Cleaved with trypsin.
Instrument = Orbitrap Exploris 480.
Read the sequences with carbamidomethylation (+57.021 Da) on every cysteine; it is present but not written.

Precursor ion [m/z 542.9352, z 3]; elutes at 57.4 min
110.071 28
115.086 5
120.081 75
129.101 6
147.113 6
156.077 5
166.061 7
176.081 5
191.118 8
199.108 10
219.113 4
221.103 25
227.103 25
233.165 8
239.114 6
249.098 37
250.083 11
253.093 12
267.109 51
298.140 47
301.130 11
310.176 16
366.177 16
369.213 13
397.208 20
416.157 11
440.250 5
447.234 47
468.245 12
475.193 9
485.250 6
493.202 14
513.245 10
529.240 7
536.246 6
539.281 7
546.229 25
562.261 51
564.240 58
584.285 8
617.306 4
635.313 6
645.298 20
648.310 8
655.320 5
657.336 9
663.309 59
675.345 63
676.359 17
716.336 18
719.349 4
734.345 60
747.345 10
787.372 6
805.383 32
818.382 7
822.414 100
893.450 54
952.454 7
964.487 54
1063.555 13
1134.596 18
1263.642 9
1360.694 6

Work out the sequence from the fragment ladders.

Since the precursor at m/z 542.9352 has charge 3+, its neutral mass is 1625.784 Da.

The y series goes from the C-terminus, and its starting value is water plus a proton (19.018):
y1 147.113: +128.095 = K
y2 310.176: +163.063 = Y
y3 447.234: +137.058 = H
y4 562.261: +115.027 = D
y5 675.345: +113.084 = L/I
y6 822.414: +147.069 = F
y7 893.450: +71.036 = A
y8 964.487: +71.037 = A
y9 1063.555: +99.068 = V
y10 1134.596: +71.041 = A
y11 1263.642: +129.046 = E
y12 1360.694: +97.052 = P
Last y ion to whole peptide (MH+): 266.10 = a gap that may be E + H (this step gives no order)

Starting from a proton (1.007), the b series reads from the N-terminus:
b2 267.109: +266.102 = a gap that may be E + H (this step gives no order)
b4 493.202: +226.093 = a gap that may be E + P (this step gives no order)
b5 564.240: +71.038 = A
b6 663.309: +99.069 = V
b7 734.345: +71.036 = A
b8 805.383: +71.038 = A
b9 952.454: +147.071 = F

That gives (266.102 Da)PEAVAAFLDHYK; these steps do not settle the rest. Each L may be isoleucine.

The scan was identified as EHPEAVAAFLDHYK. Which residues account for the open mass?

266.102 = EH (calculated 266.102)
Calculated mass 1625.784 Da; observed 1625.784 Da.

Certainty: 0.99
Fragment ions: imm H = 110.071; imm F = 120.081; y1-18 = 129.101; y1 = 147.113; internal-AF-28 = 191.118; internal-PE-28 = 199.108; internal-AF = 219.113; internal-PE = 227.103; a2 = 239.114; b2-18 = 249.098; internal-DH = 253.093; b2 = 267.109; internal-PEA = 298.140; internal-HY = 301.130; y2 = 310.176; internal-LDH = 366.177; internal-PEAV = 397.208; internal-DHY = 416.157; y3 = 447.234; internal-PEAVA = 468.245; b4-18 = 475.193; b4 = 493.202; internal-FLDH = 513.245; internal-LDHY = 529.240; a5 = 536.246; internal-PEAVAA = 539.281; b5-18 = 546.229; y4 = 562.261; b5 = 564.240; a6 = 635.313; b6-18 = 645.298; y5-18 = 657.336; b6 = 663.309; y5 = 675.345; b7-18 = 716.336; b7 = 734.345; b8-18 = 787.372; b8 = 805.383; y6 = 822.414; y7 = 893.450; b9 = 952.454; y8 = 964.487; y9 = 1063.555; y10 = 1134.596; y11 = 1263.642; y12 = 1360.694